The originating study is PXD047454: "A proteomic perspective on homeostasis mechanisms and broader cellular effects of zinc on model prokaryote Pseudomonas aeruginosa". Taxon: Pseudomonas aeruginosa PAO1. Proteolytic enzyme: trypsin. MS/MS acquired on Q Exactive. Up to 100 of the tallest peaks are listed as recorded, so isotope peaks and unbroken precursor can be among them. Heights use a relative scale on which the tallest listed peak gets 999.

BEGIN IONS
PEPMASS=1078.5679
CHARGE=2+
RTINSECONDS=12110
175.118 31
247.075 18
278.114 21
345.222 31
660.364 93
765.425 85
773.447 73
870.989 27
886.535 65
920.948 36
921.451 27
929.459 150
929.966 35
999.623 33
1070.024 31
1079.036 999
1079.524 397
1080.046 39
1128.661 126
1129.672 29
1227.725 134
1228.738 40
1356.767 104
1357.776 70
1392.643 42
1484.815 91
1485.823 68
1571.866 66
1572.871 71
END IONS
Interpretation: MDLGPASQEVELLLSVEGIR
Confidence: 99%
Elemental formula: C93H158N24O32S
Explained intensity: 38%
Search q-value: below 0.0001
Protein's organism: Pseudomonas aeruginosa
Precursor neutral mass: 2155.121 Da
Stretches of unproven order: M1-D2, L3-A6, S15-E17, G18-I19
Fragment ions:
m/z 175.118: y1
m/z 247.075: b2
m/z 345.222: y3
m/z 660.364: y6
m/z 773.447: y7
m/z 886.535: y8
m/z 999.623: y9
m/z 1128.661: y10
m/z 1129.672: y10 isotope
m/z 1227.725: y11
m/z 1228.738: y11 isotope
m/z 1356.767: y12
m/z 1357.776: y12 isotope
m/z 1484.815: y13
m/z 1485.823: y13 isotope
m/z 1571.866: y14
m/z 1572.871: y14 isotope